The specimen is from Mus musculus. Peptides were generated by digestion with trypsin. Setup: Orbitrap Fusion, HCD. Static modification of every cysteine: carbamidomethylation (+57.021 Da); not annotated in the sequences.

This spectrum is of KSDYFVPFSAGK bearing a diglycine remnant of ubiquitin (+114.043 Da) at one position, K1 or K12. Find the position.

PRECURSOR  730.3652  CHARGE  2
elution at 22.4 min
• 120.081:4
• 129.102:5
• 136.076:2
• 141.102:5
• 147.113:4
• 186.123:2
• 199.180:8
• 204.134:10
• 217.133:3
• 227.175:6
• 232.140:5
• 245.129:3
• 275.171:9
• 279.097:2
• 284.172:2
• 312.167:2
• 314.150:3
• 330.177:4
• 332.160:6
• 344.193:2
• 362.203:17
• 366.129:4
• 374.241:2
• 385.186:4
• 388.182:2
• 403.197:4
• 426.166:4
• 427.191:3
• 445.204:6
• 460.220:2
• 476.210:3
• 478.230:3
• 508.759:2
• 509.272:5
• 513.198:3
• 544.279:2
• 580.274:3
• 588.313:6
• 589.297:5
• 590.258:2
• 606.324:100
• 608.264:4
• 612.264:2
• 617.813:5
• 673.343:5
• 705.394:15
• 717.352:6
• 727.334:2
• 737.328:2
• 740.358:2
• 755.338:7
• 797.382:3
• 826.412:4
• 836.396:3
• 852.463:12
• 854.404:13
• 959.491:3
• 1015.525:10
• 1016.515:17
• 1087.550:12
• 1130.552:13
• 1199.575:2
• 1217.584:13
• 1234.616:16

For y4 at 362.203, y6 at 606.324 and y7 at 705.394, K1 gives a match and placement on K12 gives none. The modification is placed on K1, which gives K(+114.04)SDYFVPFSAGK.

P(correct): 99%
Annotated peaks:
y6: 606.324
y4: 362.203
y7: 705.394
y10: 1130.552
b6: 854.404
y11: 1217.584
y8: 852.463
y2: 204.134
y9: 1015.525
y3: 275.171
b5: 755.338
y6-H2O: 588.313
PFS internal: 332.160
b3: 445.204
y6-NH3: 589.297
y5: 509.272
y1-H2O: 129.102
b4: 608.264
DYF internal: 426.166
PFSA internal: 403.197
imm(F): 120.081
b2: 330.177
y1: 147.113
a6: 826.412
SDY internal: 366.129
PFS-H2O internal: 314.150
b3-H2O: 427.191
PF internal: 245.129
SDYF internal: 513.198
b6-H2O: 836.396
a4: 580.274
PF-CO internal: 217.133
b5-H2O: 737.328
y2-H2O: 186.123
PFSAG internal: 460.220
DY internal: 279.097
b4-H2O: 590.258
y4-H2O: 344.193
y11-H2O: 1199.575
imm(Y): 136.076
b2-H2O: 312.167